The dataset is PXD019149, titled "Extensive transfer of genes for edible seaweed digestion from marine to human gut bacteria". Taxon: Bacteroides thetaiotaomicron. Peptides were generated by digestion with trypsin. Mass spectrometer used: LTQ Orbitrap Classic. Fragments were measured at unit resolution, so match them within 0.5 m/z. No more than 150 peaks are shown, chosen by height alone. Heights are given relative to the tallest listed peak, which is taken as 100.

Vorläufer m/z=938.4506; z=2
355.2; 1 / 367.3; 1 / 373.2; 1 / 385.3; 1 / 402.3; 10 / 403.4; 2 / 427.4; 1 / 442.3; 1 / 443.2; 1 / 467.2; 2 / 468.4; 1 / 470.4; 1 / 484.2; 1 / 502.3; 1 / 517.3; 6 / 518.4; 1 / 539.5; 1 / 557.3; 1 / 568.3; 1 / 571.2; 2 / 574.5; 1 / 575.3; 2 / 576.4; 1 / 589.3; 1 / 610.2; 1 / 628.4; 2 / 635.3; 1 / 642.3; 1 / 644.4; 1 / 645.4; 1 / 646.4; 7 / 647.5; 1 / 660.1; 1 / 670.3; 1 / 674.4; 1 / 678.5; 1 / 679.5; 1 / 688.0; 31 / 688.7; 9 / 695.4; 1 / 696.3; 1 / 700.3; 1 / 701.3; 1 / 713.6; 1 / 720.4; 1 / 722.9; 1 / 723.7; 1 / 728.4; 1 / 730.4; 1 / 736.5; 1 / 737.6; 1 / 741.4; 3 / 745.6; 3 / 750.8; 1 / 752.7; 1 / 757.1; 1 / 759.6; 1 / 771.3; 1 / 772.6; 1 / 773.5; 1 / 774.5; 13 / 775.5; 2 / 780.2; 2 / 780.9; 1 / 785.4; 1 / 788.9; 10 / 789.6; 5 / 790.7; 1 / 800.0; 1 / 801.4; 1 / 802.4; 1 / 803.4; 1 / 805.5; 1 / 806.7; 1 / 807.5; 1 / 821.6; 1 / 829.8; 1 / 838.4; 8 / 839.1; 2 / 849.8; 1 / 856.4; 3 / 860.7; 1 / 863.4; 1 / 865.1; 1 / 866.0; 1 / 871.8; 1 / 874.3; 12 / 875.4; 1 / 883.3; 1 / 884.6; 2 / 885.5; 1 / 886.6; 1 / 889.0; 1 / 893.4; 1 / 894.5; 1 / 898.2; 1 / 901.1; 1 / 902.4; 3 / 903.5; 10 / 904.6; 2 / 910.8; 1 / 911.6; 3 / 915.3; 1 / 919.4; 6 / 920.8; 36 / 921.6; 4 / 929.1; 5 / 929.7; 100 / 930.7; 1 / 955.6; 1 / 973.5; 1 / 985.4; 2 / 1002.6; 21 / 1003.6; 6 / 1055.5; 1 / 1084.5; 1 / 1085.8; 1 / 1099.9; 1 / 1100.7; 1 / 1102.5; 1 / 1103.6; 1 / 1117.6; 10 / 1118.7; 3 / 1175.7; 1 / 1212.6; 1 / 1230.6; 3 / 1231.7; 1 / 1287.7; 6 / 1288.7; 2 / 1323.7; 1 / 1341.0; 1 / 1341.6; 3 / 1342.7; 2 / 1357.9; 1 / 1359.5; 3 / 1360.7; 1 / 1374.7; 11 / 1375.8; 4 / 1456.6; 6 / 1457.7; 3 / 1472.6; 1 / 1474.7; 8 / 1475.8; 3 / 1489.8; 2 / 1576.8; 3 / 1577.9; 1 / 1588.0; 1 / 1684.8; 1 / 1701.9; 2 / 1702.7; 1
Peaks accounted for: y3 +LNR = 402.3, y4 +D = 517.3, y6 +KE = 774.5, y7 +E = 903.5, y8 +V = 1002.6, y9 +D = 1117.6, y11 +GL = 1287.7, y12 +S = 1374.7, y12(2+) = 688.0, y13(2+) +D = 745.6, y14 +S = 1576.8, y14(2+) = 788.9, y15(2+) +V = 838.4, b14 = 1474.7, b8-H2O = 741.4, b9-H2O = 856.4, b13-H2O = 1341.6, b14-H2O = 1456.6, y16(2+) or b9 = 874.3, precursor-H2O(2+) = 929.7, y3 iso1 = 403.4, y4 iso1 = 518.4, y6 iso1 = 775.5, y7 iso1 = 904.6, y8 iso1 = 1003.6, y9 iso1 = 1118.7, y11 iso1 = 1288.7, y12 iso1 = 1375.8, b14 iso1 = 1475.8, y14 iso1 = 1577.9
Match: EAVSDSGLDVEKEDLNR (secure, 99%)
Calculated monoisotopic mass: 1874.8858 Da; Explained intensity: 63%; Backbone bonds with an ion: 11 of 16; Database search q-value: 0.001; Taxon: Bacteroides thetaiotaomicron